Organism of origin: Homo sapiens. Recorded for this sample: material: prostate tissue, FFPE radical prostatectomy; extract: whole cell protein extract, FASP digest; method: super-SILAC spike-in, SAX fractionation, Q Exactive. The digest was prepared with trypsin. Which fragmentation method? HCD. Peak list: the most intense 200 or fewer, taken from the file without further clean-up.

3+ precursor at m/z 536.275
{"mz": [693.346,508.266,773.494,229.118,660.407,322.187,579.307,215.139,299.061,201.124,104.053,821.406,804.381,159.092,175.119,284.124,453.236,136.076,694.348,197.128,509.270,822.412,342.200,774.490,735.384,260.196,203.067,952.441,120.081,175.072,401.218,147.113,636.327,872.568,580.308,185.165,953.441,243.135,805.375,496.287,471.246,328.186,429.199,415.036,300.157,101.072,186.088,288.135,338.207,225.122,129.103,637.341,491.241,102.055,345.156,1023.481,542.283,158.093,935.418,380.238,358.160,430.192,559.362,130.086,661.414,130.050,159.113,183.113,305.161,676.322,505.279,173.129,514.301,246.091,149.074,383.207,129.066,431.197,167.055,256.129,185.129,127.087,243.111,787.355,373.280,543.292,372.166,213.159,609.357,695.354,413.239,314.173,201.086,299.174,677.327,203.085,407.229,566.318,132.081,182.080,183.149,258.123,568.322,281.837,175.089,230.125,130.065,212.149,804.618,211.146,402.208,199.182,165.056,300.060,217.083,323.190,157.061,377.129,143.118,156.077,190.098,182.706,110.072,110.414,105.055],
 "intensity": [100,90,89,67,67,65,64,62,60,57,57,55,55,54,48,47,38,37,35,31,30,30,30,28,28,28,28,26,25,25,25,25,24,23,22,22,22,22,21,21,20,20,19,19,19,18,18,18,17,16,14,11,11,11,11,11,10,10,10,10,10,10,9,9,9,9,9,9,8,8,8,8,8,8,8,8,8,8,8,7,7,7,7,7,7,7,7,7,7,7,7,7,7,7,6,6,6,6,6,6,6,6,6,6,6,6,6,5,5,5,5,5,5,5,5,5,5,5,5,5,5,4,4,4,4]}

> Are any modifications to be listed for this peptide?
None.

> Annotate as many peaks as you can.
- 101.072: imm Q
- 102.055: a(1)
- 104.053: imm M
- 105.055: imm M M+1
- 120.081: imm F
- 158.093: y(1)-NH3
- 159.092: imm W
- 175.089: internal AM-CO
- 175.119: y(1)
- 185.129: internal LA
- 186.088: internal NA
- 201.124: internal LD-CO
- 203.085: internal AM
- 215.139: a(2)
- 225.122: b(2)-H2O
- 229.118: internal LD
- 243.111: internal QN
- 243.135: b(2)
- 258.123: internal AW
- 300.157: internal DLA
- 305.161: y(2)-NH3
- 322.187: y(2)
- 323.190: y(2) M+1
- 338.207: b(3)-H2O
- 342.200: internal LLD
- 372.166: internal NAW
- 413.239: internal LDLA
- 431.197: internal DLAM
- 453.236: b(4)-H2O
- 471.246: b(4)
- 491.241: y(3)-NH3
- 508.266: y(3)
- 509.270: y(3) M+1
- 566.318: b(5)-H2O
- 579.307: y(4)
- 580.308: y(4) M+1
- 676.322: y(5)-NH3
- 677.327: y(5)-NH3 M+1
- 693.346: y(5)
- 694.348: y(5) M+1
- 695.354: y(5) M+2
- 804.381: y(6)-NH3
- 821.406: y(6)
- 822.412: y(6) M+1
- 935.418: y(7)-NH3
- 952.441: y(7)
- 953.441: y(7) M+1
- 1023.481: y(8)

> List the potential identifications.
ELLDLAMQNAWFR
Est. probability: 0.99

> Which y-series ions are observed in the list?
y1, y2, y3, y4, y5, y6, y7 and y8.

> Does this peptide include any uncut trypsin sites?
No.